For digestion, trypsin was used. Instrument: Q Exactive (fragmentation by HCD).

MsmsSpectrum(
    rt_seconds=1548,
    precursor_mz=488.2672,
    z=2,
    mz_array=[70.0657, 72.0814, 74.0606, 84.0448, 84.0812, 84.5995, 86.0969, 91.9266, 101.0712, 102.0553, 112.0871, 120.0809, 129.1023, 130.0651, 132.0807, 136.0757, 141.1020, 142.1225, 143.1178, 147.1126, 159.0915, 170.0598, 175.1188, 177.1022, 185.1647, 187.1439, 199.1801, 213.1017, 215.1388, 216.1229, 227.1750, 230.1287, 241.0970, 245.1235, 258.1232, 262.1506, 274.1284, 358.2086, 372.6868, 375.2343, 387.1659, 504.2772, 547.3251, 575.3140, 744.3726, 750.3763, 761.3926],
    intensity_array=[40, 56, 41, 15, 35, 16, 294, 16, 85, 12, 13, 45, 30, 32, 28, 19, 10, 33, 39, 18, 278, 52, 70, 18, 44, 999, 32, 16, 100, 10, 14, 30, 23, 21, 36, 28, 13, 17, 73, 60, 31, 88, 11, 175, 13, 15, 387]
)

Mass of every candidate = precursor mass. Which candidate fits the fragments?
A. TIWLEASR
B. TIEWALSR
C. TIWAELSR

C, which is TIWAELSR. The matched b and y ions number 5 for A, 5 for B and 7 for C.

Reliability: 0.99
Peak annotations:
74.06 → a(1)
84.04 → imm E-H2O
86.10 → imm L/I
102.06 → imm E
112.09 → imm R-NH3
159.09 → imm W
175.12 → y(1)
187.14 → a(2)
215.14 → b(2)
230.13 → int. WA-CO
245.12 → y(2)-NH3
258.12 → int. WA
262.15 → y(2)
358.21 → y(3)-NH3
372.69 → y(6)-NH3^2
375.23 → y(3)
387.17 → int. WAE
504.28 → y(4)
575.31 → y(5)
744.37 → y(6)-NH3
761.39 → y(6)